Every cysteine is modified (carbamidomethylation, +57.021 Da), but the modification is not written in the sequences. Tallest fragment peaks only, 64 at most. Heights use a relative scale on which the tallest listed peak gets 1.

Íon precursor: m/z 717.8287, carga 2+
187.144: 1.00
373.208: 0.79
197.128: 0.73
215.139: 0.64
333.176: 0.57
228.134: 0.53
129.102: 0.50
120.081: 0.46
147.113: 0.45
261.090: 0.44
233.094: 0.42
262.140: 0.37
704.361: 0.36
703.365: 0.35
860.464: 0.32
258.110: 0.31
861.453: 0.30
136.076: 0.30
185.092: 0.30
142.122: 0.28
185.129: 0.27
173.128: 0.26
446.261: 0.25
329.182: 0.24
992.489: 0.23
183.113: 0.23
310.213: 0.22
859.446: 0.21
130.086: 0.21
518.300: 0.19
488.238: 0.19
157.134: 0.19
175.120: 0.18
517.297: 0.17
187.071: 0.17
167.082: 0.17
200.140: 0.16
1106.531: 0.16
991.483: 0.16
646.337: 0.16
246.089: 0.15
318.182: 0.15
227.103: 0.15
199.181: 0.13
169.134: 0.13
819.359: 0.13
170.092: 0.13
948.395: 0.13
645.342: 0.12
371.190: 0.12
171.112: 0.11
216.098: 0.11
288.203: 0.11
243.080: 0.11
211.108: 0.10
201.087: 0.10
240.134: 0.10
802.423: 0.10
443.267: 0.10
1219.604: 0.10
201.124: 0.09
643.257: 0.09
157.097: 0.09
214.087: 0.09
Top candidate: EMLLEAMEDPEK - 99%
Modifications: none; Calculated mass: 1433.6418 Da; Precursor error: +0.7 ppm; Organism: Proteus mirabilis; Residues the ladder does not order: E1-M2, A6-E8, P10-E11
Fragment ions: 129.10: y1-H2O, 130.09: y1-NH3, 147.11: y1, 233.09: a2, 243.08: b2-H2O, 261.09: b2, 373.21: y3, 488.24: y4, 819.36: y7, 948.40: y8
Probably mixed in: ITLNMGVGEAIADK/2 at m/z 716.38, with 215.14: b2, 262.14: y2, 333.18: y3, 446.26: y4, 517.30: y5, 646.34: y6, 703.37: y7, 859.45: y9

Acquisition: The study's record names Candida albicans and Proteus mirabilis HI4320. Sample conditions: strain: HI4320; medium: KBM cell culture medium; treatment: none (unconditioned medium); time: 5 h. Digestion was done with trypsin. Mass spectrometer used: Q Exactive HF.